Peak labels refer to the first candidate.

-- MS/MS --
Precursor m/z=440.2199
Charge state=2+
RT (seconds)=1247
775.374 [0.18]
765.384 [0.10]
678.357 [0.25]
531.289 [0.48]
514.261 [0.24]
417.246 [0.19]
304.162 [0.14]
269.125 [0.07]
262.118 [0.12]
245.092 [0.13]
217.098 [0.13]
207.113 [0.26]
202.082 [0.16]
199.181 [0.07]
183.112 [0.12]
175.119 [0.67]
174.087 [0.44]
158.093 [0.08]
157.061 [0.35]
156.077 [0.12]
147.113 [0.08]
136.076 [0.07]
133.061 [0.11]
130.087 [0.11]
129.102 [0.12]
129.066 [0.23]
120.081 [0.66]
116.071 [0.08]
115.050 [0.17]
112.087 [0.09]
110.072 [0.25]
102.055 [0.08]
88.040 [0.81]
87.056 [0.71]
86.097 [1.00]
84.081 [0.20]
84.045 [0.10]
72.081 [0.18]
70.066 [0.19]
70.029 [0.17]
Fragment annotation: 86.10 -> imm(L/I); 87.06 -> a1; 175.12 -> y1; 120.08 -> imm(F); 531.29 -> y4; 174.09 -> a2; 678.36 -> y5; 514.26 -> y4-NH3; 417.25 -> y3; 202.08 -> b2; 304.16 -> y2; 262.12 -> int(FN); 765.38 -> y6; 84.05 -> imm(E-H2O); 112.09 -> imm(R-NH3); 158.09 -> y1-NH3; 102.06 -> imm(E)
Candidates, best first:
- NSFNLER, probability 0.50
- NSFNIER, probability 0.50

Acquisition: Digest: trypsin. Ions fragmented via HCD.